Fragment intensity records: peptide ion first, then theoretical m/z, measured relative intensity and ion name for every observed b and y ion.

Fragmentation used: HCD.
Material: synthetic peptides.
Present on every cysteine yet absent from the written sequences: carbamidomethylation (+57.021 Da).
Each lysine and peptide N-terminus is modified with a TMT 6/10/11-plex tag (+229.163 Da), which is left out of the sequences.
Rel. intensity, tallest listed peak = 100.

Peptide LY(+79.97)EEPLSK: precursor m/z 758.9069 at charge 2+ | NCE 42
-----
343.254 66 "b1"
376.276 46 "y1"
463.308 65 "y2"
576.392 11 "y3"
586.284 34 "b2"
673.445 100 "y4"
715.327 44 "b3"
802.487 14 "y5"
844.369 52 "b4"
931.530 6 "y6"
941.422 9 "b5"
1054.506 9 "b6"
1174.559 4 "y7"
-----

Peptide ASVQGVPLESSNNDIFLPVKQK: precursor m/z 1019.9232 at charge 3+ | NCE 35
-----
301.207 8 "b1"
376.276 10 "y1"
388.239 11 "b2"
431.300 3 "y3++"
487.308 15 "b3"
504.334 10 "y2"
529.360 30 "y5++"
585.902 10 "y6++"
615.366 19 "b4"
659.437 7 "y7++"
672.388 52 "b5"
715.979 9 "y8++"
771.456 100 "b6"
830.514 1 "y10++"
861.592 13 "y3"
868.509 2 "b7"
887.535 1 "y11++"
960.661 4 "y4"
974.567 2 "y13++"
981.593 9 "b8"
1039.088 1 "y14++"
1057.713 72 "y5"
1110.636 12 "b9"
1144.157 6 "y16++"
1170.797 14 "y6"
1197.668 4 "b10"
1284.700 2 "b11"
1317.866 14 "y7"
1398.743 1 "b12"
1430.950 3 "y8"
1545.977 2 "y9"
1627.812 4 "b14"
1660.020 1 "y10"
1740.897 1 "b15"
-----

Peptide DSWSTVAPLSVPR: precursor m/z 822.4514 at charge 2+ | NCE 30
-----
175.119 30 "y1"
272.172 48 "y2"
345.197 91 "b1"
371.240 10 "y3"
432.229 45 "b2"
458.272 10 "y4"
618.308 38 "b3"
668.409 55 "y6"
705.341 25 "b4"
739.446 51 "y7"
806.388 42 "b5"
838.515 26 "y8"
905.457 53 "b6"
939.562 21 "y9"
976.494 100 "b7"
1026.594 53 "y10"
1186.631 9 "b9"
1212.674 21 "y11"
1273.663 7 "b10"
1299.706 46 "y12"
1372.731 11 "b11"
-----

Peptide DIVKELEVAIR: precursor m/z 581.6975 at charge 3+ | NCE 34
-----
175.119 100 "y1"
288.203 4 "y2"
345.197 32 "b1"
359.240 5 "y3"
457.807 14 "b4++"
458.309 34 "y4"
522.329 44 "b5++"
557.350 8 "b3"
578.871 22 "b6++"
587.351 8 "y5"
593.871 9 "y8++"
643.392 85 "b7++"
692.926 40 "b8++"
699.948 22 "y10++"
700.435 42 "y6"
728.445 64 "b9++"
784.987 19 "b10++"
829.478 4 "y7"
-----

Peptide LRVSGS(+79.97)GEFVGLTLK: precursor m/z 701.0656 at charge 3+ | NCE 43
-----
245.184 1 "y2++"
250.181 10 "b2++"
343.254 8 "b1"
371.742 8 "b5++"
376.276 100 "y1"
489.360 64 "y2"
499.355 6 "b2"
548.273 13 "b8++"
590.407 76 "y3"
621.808 6 "b9++"
699.853 3 "b11++"
703.492 15 "y4"
760.513 60 "y5"
859.581 11 "y6"
1006.650 4 "y7"
-----